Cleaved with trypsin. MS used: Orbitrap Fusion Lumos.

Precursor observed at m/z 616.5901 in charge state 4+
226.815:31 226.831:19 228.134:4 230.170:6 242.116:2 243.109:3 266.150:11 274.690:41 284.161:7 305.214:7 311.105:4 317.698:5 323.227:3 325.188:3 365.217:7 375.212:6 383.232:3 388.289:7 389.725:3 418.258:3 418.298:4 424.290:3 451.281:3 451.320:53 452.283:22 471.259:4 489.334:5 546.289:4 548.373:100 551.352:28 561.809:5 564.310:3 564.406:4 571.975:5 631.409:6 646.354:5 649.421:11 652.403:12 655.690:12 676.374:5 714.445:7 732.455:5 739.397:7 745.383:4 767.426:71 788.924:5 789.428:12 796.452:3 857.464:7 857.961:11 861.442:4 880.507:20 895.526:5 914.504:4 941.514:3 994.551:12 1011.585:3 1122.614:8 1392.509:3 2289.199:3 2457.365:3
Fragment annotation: 228.134 LN internal | 243.109 NQ internal | 266.150 PVS-H2O internal | 274.690 y2++ | 284.161 PVS internal | 305.214 cleaved tag | 311.105 YM[Oxidation] internal | 325.188 QPV internal | 383.232 PVSV internal | 389.725 y4-H2O++ | 424.290 a1 | 451.320 y1 | 452.283 b1 | 471.259 y5-H2O++ | 546.289 PVSVY internal | 548.373 y2 | 551.352 b2 | 564.310 y7-H2O++ | 631.409 y3-H2O | 649.421 y3 | 652.403 b3 | 732.455 y4-CH4SO | 767.426 b4 | 796.452 y4 | 880.507 b5 | 895.526 y5-CH4SO | 941.514 y5-H2O | 994.551 b6 | 1122.614 b7
Proposed peptides:
1) [TMTpro]-FVTDLNQPVSVYM[Oxidation]TPK[TMTpro] 0.99
Modifications: a TMTpro tag on the N-terminus, oxidation on M13 and a TMTpro tag on K16
Elemental formula: C100[13C]14H181N21[15N]4O32S
Error: -2.6 ppm
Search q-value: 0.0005
Order not fixed by the main ion series: P8-Y12